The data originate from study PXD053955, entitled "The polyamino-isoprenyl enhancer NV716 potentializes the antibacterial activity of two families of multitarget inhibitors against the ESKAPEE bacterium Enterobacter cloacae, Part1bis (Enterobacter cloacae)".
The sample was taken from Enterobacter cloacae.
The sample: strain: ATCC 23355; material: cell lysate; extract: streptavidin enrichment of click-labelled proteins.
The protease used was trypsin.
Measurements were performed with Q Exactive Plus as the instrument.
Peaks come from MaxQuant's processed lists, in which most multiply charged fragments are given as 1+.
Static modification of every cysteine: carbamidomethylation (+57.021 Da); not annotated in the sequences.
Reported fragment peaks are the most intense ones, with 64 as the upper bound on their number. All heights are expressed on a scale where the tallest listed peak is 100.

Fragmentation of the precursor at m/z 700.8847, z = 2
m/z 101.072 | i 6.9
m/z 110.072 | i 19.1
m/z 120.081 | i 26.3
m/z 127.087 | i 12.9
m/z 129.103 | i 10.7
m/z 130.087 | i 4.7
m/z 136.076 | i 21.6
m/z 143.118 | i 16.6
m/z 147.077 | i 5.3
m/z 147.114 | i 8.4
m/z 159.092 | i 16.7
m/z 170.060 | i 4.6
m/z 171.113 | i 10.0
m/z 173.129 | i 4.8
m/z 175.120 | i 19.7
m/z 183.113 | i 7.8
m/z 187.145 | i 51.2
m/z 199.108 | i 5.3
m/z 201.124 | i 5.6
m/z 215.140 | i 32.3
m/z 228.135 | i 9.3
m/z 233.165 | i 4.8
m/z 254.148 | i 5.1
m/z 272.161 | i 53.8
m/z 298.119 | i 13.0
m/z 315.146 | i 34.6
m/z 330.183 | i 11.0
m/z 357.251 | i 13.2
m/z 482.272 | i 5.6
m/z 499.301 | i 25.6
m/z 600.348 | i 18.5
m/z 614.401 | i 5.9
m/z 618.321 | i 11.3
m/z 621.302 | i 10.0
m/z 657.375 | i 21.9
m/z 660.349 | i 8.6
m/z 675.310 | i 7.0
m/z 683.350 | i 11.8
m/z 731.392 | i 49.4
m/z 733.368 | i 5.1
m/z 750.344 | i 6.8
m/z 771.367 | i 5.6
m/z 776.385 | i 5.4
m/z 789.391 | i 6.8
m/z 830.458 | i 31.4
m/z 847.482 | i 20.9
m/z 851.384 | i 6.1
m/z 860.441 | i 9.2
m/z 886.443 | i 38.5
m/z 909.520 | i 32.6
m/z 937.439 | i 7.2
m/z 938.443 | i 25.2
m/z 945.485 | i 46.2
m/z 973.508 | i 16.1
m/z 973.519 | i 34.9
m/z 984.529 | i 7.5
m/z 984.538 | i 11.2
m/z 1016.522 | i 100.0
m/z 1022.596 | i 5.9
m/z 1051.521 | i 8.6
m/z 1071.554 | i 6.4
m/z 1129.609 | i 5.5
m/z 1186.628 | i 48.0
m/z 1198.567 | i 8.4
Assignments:
- y1, 175.120
- y5, 499.301
- y6, 600.348
- y7, 731.392
- y8, 830.458
- y9, 945.485
- y10, 1016.522
- y11, 1129.609
- y12, 1186.628
- b2, 215.140
- b3, 272.161
- y5-NH3, 482.272
- b3-H2O, 254.148
- a2, 187.145
- internal LG-CO, 143.118
- internal LG, 171.113
- internal TP, 199.108
- internal GGI, 228.135
Putative IDs:
#1 TLGIADVMTPGGIR (0.99)
Error: +3.9 ppm
Order taken from the database: T1-L2, P10-I13